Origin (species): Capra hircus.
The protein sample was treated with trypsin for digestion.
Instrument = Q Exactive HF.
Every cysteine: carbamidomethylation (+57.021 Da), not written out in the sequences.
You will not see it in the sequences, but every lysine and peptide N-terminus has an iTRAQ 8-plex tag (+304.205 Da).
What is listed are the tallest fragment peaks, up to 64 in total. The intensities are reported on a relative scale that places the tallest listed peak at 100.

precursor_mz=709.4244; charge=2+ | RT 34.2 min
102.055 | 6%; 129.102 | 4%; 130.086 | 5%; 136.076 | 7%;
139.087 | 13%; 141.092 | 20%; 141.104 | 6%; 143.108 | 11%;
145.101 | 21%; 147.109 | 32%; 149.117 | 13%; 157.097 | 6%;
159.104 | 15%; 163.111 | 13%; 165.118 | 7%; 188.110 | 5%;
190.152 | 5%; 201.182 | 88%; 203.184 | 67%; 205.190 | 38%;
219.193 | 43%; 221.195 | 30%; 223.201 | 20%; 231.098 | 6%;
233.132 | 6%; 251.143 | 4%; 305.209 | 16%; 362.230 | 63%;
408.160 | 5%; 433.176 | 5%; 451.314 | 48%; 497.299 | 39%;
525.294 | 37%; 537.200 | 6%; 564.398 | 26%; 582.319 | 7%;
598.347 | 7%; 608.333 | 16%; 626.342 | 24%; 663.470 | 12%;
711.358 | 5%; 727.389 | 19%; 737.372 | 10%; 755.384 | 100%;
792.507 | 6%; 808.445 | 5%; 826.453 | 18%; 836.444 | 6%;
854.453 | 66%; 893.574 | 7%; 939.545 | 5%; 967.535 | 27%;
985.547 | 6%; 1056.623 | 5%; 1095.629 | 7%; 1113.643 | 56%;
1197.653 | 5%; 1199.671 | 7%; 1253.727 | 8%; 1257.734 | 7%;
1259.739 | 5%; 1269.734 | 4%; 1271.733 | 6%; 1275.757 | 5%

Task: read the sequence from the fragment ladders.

Precursor m/z 709.4244, charge 2+, neutral mass 1416.834 Da.

In the y series, reading runs from the C-terminus and begins at water plus a proton (19.018):
y1 451.314: +432.296 = K(+304.21)
y2 564.398: +113.084 = L/I
y3 663.470: +99.072 = V
y4 792.507: +129.037 = E
y6 1056.623: +264.116 = possibly T + Y (order not shown)
Interval from the last y ion to the full peptide (MH+): 361.22 = G with the terminal +304.21

We read the b series from the N-terminus, starting from a proton (1.007):
b1 362.230: +361.223 = G with the terminal +304.21
b2 525.294: +163.064 = Y
b3 626.342: +101.048 = T
b4 755.384: +129.042 = E
b5 854.453: +99.069 = V
b6 967.535: +113.082 = L/I
Subtract the last b ion from the whole peptide (MH+, less water): 432.30 = K(+304.21)

Peptide: GYTEVLK | calculated mass: 1416.844 Da. The steps do not tell L from I, so the letters chosen there are not shown by the ladders.

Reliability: 99%
Annotation:
451.31 y1 +K
564.40 y2 +L
663.47 y3 +V
792.51 y4 +E
1056.62 y6 +YT
362.23 b1 +G
525.29 b2 +Y
626.34 b3 +T
755.38 b4 +E
854.45 b5 +V
967.54 b6 +L
608.33 b3-H2O
737.37 b4-H2O
836.44 b5-H2O
497.30 a2
598.35 a3
727.39 a4
826.45 a5
939.55 a6
231.10 int TE
102.06 immonium E
136.08 immonium Y
305.21 cleaved tag